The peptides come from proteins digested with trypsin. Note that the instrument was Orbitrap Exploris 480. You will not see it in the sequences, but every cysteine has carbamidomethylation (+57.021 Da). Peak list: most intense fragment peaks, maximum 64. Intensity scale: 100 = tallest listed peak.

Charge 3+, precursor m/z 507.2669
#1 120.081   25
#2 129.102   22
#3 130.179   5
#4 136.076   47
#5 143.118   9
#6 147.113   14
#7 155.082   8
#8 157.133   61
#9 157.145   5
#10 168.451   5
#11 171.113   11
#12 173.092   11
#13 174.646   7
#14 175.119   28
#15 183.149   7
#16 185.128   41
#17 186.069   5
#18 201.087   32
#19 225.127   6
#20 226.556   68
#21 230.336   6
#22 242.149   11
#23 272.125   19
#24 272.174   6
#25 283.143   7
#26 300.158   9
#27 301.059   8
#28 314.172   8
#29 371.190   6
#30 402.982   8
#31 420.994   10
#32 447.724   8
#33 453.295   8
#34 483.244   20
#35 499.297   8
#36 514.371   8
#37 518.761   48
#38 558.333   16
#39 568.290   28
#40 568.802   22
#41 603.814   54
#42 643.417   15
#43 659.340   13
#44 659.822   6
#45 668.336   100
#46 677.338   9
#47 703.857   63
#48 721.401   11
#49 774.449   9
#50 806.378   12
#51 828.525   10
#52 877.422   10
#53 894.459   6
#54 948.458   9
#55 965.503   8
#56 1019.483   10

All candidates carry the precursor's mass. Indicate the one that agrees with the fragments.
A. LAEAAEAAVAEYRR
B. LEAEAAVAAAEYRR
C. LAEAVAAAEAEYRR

LAEAVAAAEAEYRR, candidate C. Match counts for b and y ions: 7 for A, 4 for B and 11 for C.

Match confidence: 99%
Peak assignments:
| m/z | ion |
|---|---|
| 136.08 | immonium Y |
| 143.12 | internal AV-CO |
| 157.13 | a2 |
| 171.11 | internal AV |
| 173.09 | internal AE-CO |
| 175.12 | y1 |
| 185.13 | b2 |
| 201.09 | internal AE |
| 242.15 | internal AVA |
| 272.13 | internal AEA |
| 300.16 | internal EAV |
| 314.17 | b3 |
| 371.19 | internal AEAV |
| 447.72 | y7^2+ |
| 483.24 | y8^2+ |
| 518.76 | y9^2+ |
| 568.29 | y10^2+ |
| 603.81 | y11^2+ |
| 659.34 | y12-H2O^2+ |
| 659.82 | y12-NH3^2+ |
| 668.34 | y12^2+ |
| 677.34 | y5-NH3 |
| 703.86 | y13^2+ |
| 806.38 | y6-NH3 |
| 877.42 | y7-NH3 |
| 894.46 | y7 |
| 948.46 | y8-NH3 |
| 1019.48 | y9-NH3 |